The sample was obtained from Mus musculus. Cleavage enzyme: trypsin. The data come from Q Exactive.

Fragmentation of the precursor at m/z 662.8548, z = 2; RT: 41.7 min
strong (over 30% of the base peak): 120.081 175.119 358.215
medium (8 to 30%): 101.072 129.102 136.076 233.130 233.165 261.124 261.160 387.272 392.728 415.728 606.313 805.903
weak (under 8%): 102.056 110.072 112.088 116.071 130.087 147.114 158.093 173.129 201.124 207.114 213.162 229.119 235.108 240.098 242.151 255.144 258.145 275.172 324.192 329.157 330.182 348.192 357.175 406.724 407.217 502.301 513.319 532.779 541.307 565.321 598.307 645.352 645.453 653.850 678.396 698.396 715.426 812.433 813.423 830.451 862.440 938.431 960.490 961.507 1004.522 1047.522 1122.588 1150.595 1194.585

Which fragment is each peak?
y1	175.12
y3	387.27
y4	502.30
y6	715.43
y6^2	358.22
y7	830.45
y7^2	415.73
y9^2	532.78
y10^2	606.31
b2	261.16
b3	348.19
b8	938.43
b10	1150.60
y1-NH3	158.09
y6-NH3	698.40
y7-H2O	812.43
y7-NH3	813.42
y7-H2O^2	406.72
y7-NH3^2	407.22
y8-NH3	960.49
y9-NH3	1047.52
y10-NH3	1194.59
b3-H2O	330.18
a2	233.17
precursor-H2O^2	653.85
FS-CO internal	207.11
VL internal	213.16
FS internal	235.11
DGR internal	329.16
imm R-NH3	112.09
imm F	120.08

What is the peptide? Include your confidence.
#1 IFSFDGRDVLR: 0.99

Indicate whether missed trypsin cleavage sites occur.
Yes; the enzyme missed 1, after R7.